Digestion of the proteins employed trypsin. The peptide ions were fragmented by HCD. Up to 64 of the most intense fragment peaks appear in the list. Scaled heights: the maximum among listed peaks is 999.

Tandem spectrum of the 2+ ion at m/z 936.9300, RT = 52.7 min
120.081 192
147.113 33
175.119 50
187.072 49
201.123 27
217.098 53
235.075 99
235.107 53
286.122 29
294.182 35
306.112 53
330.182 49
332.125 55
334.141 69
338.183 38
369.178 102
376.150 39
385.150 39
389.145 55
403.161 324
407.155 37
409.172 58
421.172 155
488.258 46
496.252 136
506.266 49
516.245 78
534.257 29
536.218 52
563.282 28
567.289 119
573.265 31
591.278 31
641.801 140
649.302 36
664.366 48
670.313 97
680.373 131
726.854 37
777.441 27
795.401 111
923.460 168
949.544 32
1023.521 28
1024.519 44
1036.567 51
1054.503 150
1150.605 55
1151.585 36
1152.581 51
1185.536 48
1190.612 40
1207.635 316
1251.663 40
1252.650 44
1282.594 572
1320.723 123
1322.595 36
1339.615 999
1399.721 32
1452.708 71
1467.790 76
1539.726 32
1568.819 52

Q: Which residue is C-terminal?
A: R (arginine).

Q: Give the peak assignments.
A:
* 175.119 = y1 +R
* 338.183 = y2 +Y
* 496.252 = y4 +GT
* 567.289 = y5 +A
* 680.373 = y6 +L
* 795.401 = y7 +D
* 923.460 = y8 +Q
* 1054.503 = y9 +M
* 1185.536 = y10 +M
* 1282.594 = y11 +P
* 641.801 = y11²⁺
* 1339.615 = y12 +G
* 670.313 = y12²⁺
* 1452.708 = y13 +I
* 726.854 = y13²⁺
* 1539.726 = y14 +S
* 187.072 = b2 +AN(deam)
* 334.141 = b3 +F
* 421.172 = b4 +S
* 534.257 = b5 +I
* 591.278 = b6 +G
* 1322.595 = y12-NH3
* 403.161 = b4-H2O
* 516.245 = b5-H2O
* 573.265 = b6-H2O
* 563.282 = a6
* 201.123 = internal SI
* 217.098 = internal FS-H2O
* 235.107 = internal FS
* 286.122 = internal GPM
* 120.081 = immonium F

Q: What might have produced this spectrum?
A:
1. AN(deam)FSIGPMMQDLAGTYR (99%)

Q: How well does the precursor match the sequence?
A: By calculation the m/z is 936.9346, which means an error of -4.9 ppm.